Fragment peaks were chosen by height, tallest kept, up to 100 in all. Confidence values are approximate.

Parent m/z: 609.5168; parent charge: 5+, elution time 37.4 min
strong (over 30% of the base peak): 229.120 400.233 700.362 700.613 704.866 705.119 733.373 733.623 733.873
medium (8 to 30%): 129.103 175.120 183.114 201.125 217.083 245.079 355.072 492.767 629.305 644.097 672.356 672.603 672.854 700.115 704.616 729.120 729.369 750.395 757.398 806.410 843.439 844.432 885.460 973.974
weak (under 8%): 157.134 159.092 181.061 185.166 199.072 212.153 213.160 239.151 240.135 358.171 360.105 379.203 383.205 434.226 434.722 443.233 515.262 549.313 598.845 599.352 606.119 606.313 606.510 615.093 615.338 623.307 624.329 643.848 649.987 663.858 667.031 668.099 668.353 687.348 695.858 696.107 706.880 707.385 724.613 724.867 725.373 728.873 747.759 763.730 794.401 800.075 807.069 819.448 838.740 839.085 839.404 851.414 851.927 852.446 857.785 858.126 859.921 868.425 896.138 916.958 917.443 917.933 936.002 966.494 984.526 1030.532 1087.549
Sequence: LDEDDTDKLKGKWSSEVLVQKNDPQR
Posterior probability: 99%
Calculated mass: 3042.5258 Da | Precursor mass error: +7.2 ppm | Matched intensity: 32% | Protein: PDCD10 and GCKIII kinases-associated protein 1 (PGCKA1, Q8IY42) | Location: 33-58 | Neutral mass: 3042.548 Da
Identified fragments:
* 159.092 = imm(W)
* 175.120 = y1
* 201.125 = a2
* 229.120 = b2
* 358.171 = int(KND)
* 360.105 = int(DED)
* 379.203 = y6^2+
* 383.205 = y3-NH3
* 400.233 = y3
* 434.226 = y7-H2O^2+
* 434.722 = y7-NH3^2+
* 443.233 = y7^2+
* 492.767 = y8^2+
* 515.262 = y4
* 549.313 = y9^2+
* 598.845 = y10^2+
* 599.352 = y10^2+ isotope
* 606.119 = precursor-NH3^5+
* 624.329 = y16^3+
* 629.305 = y5
* 667.031 = y17^3+
* 687.348 = b18^3+
* 706.880 = y12^2+
* 707.385 = y12^2+ isotope
* 750.395 = y13^2+
* 757.398 = y6
* 819.448 = y21^3+
* 843.439 = y14^2+
* 851.414 = b15-NH3^2+
* 857.785 = y22^3+
* 858.126 = y22^3+ isotope
* 859.921 = b15^2+
* 868.425 = y7-NH3
* 885.460 = y7
* 896.138 = y23^3+
* 936.002 = y16^2+
* 973.974 = b17^2+
* 984.526 = y8
* 1030.532 = b18^2+

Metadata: organism=Homo sapiens. The digesting enzyme was trypsin. Fragmentation used: HCD.